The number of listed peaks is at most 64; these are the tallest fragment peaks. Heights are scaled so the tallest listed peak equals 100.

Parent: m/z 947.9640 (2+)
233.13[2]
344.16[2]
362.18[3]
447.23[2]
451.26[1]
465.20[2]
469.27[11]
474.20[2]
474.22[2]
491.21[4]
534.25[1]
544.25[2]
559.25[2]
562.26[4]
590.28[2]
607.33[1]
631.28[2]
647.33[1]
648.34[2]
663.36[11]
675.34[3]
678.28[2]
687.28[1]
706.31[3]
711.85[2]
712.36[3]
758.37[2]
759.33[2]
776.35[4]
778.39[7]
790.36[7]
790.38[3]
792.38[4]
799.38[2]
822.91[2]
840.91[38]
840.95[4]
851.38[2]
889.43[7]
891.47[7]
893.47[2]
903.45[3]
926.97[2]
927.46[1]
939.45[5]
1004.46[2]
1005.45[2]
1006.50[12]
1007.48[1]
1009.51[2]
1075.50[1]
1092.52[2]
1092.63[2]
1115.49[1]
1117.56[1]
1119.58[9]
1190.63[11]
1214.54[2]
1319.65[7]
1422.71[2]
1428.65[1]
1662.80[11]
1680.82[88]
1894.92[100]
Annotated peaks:
469.27	y4
663.36	y6 +GH
778.39	y7 +D
891.47	y8 +I
1006.50	y9 +D
1119.58	y10 +L
1190.63	y11 +A
1319.65	y12 +E
792.38	y14(2+) +YT
1680.82	y15 +P
840.91	y15(2+)
776.35	b7
889.43	b8 +L
1004.46	b9 +D
1117.56	b10 +I
1662.80	y15-H2O
1214.54	b11-H2O
939.45	precursor-NH3(2+)
1894.92	precursor
465.20	int(YTEA)
491.21	int(PYTE)
Candidate peptides:
- DVPYTEALDIDGHPQPK [high, 99%]
Modifications: none | Elemental formula: C84H127N21O29 | Calculated mass: 1893.9109 Da | Share of listed intensity explained: 79% | From protein: RagB/SusD domain protein (Fjoh_0404, A5FMX2) | Residues: 151-167 | Species: Flavobacterium johnsoniae | Peptide ends: one end was not made by the enzyme

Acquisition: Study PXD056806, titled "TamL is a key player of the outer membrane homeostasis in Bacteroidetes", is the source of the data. Material from Flavobacterium johnsoniae was analysed. The study asks what the TamA-like lipoprotein TamL does in the Bacteroidota Flavobacterium johnsoniae, using an IPTG-controlled TamL depletion strain. Cells were grown with IPTG (TamL expressed) or without it (TamL depleted), and outer membrane fractions and outer membrane vesicles were compared by label-free proteomics, with lipidomics and pull-downs as further analyses. Conditions of this sample: medium: CYE medium. Digestion of the proteins employed trypsin. Acquisition instrument: timsTOF Pro.